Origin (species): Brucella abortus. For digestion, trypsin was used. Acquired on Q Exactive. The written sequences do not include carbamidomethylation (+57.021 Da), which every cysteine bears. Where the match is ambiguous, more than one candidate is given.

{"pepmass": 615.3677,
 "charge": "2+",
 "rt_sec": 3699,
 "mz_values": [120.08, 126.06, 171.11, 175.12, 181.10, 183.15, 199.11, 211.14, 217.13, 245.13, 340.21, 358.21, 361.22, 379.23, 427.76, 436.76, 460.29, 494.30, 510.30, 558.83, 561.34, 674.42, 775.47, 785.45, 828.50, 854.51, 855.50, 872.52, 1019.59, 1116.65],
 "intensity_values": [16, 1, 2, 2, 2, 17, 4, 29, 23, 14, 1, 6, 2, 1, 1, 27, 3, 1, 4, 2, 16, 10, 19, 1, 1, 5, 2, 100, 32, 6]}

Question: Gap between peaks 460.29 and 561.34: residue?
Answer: The gap equals 101.05 and corresponds to threonine (T), which has a residue mass of 101.05.

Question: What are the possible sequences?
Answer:
  LPFPTITVVSR: 99%

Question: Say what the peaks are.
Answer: 872.52 y8, 1019.59 y9, 211.14 b2, 436.76 y8 2+, 217.13 PF-CO internal, 775.47 y7, 183.15 a2, 561.34 y5, 120.08 imm F, 245.13 PF internal, 674.42 y6, 358.21 b3, 1116.65 y10, 854.51 y8-H2O, 199.11 PT internal, 510.30 y9 2+, 460.29 y4, 558.83 y10 2+, 181.10 PT-H2O internal, 855.50 y8-NH3, 175.12 y1, 361.22 y3, 171.11 PT-CO internal, 379.23 y7-H2O 2+, 340.21 b3-H2O, 427.76 y8-H2O 2+

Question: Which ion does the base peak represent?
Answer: The peak at m/z 872.52 is assigned to y8, which represents the last 8 residues (PTITVVSR), charge 1+.

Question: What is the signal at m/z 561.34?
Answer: The m/z 561.34 peak is y5, meaning the last 5 residues (TVVSR), charge 1+.

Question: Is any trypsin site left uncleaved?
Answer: None.